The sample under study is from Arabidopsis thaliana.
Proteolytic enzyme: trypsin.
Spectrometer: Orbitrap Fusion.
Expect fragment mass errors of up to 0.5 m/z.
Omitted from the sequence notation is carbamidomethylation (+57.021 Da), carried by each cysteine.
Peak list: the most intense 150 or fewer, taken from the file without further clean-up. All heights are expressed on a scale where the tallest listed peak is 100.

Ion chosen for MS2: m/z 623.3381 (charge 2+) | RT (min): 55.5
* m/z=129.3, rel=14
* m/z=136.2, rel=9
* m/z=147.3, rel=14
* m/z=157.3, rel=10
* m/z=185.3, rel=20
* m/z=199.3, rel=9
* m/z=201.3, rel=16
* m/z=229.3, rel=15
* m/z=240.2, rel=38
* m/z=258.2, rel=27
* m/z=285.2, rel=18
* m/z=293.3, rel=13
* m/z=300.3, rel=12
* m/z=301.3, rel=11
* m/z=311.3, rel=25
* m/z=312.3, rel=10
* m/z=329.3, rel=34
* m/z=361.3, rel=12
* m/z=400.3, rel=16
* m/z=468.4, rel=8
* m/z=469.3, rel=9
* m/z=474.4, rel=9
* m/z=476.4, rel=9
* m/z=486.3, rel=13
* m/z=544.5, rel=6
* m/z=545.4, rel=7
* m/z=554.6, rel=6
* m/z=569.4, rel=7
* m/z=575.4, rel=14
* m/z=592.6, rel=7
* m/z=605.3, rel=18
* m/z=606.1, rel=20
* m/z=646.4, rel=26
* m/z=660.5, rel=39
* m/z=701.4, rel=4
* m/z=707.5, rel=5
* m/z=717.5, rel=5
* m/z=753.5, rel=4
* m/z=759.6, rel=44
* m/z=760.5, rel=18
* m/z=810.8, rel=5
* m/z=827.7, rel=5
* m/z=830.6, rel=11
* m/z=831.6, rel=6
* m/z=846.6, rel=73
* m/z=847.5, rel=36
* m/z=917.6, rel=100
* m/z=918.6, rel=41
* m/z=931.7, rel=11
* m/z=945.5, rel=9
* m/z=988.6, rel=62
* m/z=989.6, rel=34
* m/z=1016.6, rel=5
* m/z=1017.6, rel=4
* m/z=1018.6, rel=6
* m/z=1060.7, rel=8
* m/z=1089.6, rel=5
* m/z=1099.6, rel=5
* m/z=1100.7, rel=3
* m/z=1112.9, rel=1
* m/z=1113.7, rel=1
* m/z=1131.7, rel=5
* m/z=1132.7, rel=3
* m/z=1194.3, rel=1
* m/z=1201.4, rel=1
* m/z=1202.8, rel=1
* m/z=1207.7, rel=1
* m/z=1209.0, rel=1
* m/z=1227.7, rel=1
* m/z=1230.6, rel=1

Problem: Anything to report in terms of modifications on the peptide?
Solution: Yes, the peptide is modified: acetylation on the N-terminus.

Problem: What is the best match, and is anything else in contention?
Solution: [Acetyl]-NTAASVGEITLK
Confidence in the match: probable

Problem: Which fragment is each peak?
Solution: 917.6 y_9 | 846.6 y_8 | 988.6 y_10 | 759.6 y_7 | 918.6 y_9 isotope | 660.5 y_6 | 240.2 b_2-H2O | 847.5 y_8 isotope | 989.6 y_10 isotope | 329.3 b_3 | 258.2 b_2 | 311.3 b_3-H2O | 760.5 y_7 isotope | 400.3 b_4 | 147.3 y_1 | 129.3 y_1-H2O or a_1 | 361.3 y_3 | 157.3 b_1 | 474.4 y_4 | 469.3 b_5-H2O | 569.4 b_6-NH3 | 545.4 y_11 2+ | 1099.6 b_11 | 1089.6 y_11 | 1100.7 b_11 isotope